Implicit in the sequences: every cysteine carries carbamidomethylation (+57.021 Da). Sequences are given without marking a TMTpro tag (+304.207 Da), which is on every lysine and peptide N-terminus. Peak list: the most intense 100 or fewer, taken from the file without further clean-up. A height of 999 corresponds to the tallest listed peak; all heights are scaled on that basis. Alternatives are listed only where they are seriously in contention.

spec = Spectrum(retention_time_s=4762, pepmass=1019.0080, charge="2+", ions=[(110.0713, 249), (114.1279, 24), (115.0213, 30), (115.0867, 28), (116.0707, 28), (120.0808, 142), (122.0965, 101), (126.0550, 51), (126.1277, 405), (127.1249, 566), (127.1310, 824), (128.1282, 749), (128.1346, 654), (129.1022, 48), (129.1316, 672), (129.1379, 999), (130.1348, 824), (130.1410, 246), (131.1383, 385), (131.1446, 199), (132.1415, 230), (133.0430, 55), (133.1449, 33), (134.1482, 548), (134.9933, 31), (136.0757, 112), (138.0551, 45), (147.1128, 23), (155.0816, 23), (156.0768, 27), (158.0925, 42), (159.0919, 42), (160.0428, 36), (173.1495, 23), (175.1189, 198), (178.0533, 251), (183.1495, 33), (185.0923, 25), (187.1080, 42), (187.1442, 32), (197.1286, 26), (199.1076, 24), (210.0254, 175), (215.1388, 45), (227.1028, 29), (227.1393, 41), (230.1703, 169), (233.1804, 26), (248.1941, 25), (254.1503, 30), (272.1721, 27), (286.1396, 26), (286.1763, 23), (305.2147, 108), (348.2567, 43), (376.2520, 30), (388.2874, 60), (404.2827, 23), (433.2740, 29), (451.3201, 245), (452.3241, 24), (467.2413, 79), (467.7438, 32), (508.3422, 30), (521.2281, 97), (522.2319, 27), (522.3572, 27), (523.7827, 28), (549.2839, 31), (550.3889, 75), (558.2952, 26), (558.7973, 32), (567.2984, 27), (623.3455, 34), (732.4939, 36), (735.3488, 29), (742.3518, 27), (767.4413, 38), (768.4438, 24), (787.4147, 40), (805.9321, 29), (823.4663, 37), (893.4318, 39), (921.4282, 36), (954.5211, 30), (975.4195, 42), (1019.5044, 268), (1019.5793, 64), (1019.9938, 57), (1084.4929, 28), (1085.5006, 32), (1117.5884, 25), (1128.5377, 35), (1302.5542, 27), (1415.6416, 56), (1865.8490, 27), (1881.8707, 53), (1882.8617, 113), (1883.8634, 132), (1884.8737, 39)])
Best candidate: EDEGWYWCGVK - firm, 99%
Calculated monoisotopic mass: 2035.9959 Da | Matched intensity: 68% | Cleavages seen: 7 of 10 | Protein match: Polymeric immunoglobulin receptor (Pigr, O70570) | Order taken from the database: E1-D2, E3-G4, C8-G9
Assignments: 129.1379 tag reporter, 127.1310 tag reporter, 130.1348 tag reporter, 128.1282 tag reporter, 129.1316 tag reporter, 128.1346 tag reporter, 127.1249 tag reporter, 134.1482 tag reporter, 126.1277 tag reporter, 131.1383 tag reporter, 130.1410 tag reporter, 451.3201 y(1), 132.1415 tag reporter, 131.1446 tag reporter, 136.0757 Y immonium, 305.2147 intact tag, 550.3889 y(2), 133.0430 C(cam) immonium, 159.0919 W immonium, 893.4318 a(5), 767.4413 y(4), 921.4282 b(5), 133.1449 tag reporter, 1085.5006 b(6) 13C, 558.7973 y(6)^2, 549.2839 b(2), 735.3488 b(4), 1084.4929 b(6), 452.3241 y(1) 13C, 768.4438 y(4) 13C

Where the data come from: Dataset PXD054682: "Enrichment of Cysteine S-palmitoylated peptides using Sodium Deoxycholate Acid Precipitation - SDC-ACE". Species listed for the study: Acyrthosiphon pisum and Mus musculus. Experimental condition: material: tissue membrane protein fraction (pooled TMT mix of six tissues); tmt channels: kidney, heart, brain, liver, brown adipose tissue, white adipose tissue (2 replicates each), tissue mixture; extract: SDC-ACE enriched de-palmitoylated peptides; method: TMTpro labelling, high pH RP fractionation, Orbitrap Exploris 480, HCD; fraction: high pH fraction 04. Enzyme used for proteolysis: trypsin. The data were collected using HCD fragmentation.